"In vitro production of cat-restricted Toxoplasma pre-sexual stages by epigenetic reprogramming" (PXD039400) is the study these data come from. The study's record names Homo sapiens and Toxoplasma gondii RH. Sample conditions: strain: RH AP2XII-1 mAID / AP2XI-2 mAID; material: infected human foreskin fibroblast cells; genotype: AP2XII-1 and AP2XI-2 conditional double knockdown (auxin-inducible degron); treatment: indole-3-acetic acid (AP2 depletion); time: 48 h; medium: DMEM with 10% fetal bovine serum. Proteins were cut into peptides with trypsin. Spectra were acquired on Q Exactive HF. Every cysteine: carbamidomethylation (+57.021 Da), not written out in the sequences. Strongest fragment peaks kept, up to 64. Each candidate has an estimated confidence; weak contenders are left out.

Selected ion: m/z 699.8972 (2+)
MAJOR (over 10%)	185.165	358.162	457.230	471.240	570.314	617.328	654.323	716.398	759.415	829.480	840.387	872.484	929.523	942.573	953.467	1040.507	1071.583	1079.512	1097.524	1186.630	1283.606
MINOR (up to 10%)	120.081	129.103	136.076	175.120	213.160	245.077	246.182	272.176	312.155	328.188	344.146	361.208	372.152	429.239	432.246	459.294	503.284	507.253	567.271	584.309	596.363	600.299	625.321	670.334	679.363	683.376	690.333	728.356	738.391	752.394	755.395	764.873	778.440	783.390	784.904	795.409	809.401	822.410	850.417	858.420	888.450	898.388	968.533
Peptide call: IVDEILVNAADVK, secure
Theoretical neutral mass: 1397.7766 Da
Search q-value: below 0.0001
Precursor neutral mass: 1397.780 Da
Annotated peaks:
1186.630	y11
829.480	y8
716.398	y7
617.328	y6
942.573	y9
457.230	b4
570.314	b5
358.162	int(DEI)
185.165	a2
328.188	b3
503.284	y5
372.152	int(NAAD)
432.246	y4
344.146	int(VDE)
213.160	b2
361.208	y3
600.299	y6-NH3
246.182	y2
129.103	y1-H2O